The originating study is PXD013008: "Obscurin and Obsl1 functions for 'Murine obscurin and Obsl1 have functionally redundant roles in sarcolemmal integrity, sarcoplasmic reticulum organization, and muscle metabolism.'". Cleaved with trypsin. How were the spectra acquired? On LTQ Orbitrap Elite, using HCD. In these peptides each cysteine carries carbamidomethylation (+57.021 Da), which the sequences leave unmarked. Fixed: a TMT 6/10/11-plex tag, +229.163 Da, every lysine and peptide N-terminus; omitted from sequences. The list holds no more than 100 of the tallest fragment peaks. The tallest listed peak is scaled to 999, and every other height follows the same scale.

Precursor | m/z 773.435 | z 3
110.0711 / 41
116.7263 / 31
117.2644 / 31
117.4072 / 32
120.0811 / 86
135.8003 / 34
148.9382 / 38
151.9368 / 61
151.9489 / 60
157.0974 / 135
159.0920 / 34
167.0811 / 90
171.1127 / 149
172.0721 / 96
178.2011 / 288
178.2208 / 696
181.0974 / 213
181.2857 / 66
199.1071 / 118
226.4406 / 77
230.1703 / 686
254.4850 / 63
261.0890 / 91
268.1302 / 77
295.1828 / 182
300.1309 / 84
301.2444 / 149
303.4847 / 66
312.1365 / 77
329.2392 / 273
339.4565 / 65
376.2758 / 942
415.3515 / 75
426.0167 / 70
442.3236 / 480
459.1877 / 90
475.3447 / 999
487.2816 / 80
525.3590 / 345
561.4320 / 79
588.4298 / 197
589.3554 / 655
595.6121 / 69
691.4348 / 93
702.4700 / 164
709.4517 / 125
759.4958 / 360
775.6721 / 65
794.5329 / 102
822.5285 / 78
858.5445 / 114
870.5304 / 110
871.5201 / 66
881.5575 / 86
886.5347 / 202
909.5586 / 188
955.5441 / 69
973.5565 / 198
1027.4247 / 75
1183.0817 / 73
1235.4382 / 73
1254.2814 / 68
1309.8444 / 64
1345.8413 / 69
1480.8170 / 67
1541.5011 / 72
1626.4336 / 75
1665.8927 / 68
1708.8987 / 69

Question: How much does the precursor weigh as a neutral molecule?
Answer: Taking the proton mass 1.00728 off the m/z and then multiplying by 3 gives 2317.283 Da.

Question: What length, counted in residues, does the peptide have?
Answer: Residue count: 17.

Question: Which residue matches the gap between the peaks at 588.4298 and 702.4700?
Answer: With a residue mass of 114.0429, asparagine (N) matches the gap of 114.0402.

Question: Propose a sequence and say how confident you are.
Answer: VLM(ox)PSLSPTMEQGNIVK
Chance of being right: 0.99
Close rivals: nothing close

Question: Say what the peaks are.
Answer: y1 376.2758 | y2 475.3447 | y3 588.4298 | y4 702.4700 | y5 759.4958 | b1 329.2392 | b2 442.3236 | b3 589.3554 | b6 886.5347 | b7 973.5565 | y6-NH3 870.5304 | b3-CH4SO 525.3590 | b6-CH4SO 822.5285 | b7-CH4SO 909.5586 | b7-H2O 955.5441 | a1 301.2444 | internal PT-CO 171.1127 | internal GN 172.0721 | internal PT-H2O 181.0974 | internal PT 199.1071 | internal ME 261.0890 | internal QGN 300.1309 | internal PTME 459.1877 | tag ion 230.1703

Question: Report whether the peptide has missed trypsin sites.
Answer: The peptide contains none.

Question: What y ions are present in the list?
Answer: y1, y2, y3, y4 and y5.

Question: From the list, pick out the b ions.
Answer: b1, b2, b3, b6 and b7.

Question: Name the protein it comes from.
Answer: Pyruvate dehydrogenase protein X component, mitochondrial (Pdhx, Q8BKZ9), residues 59 to 75.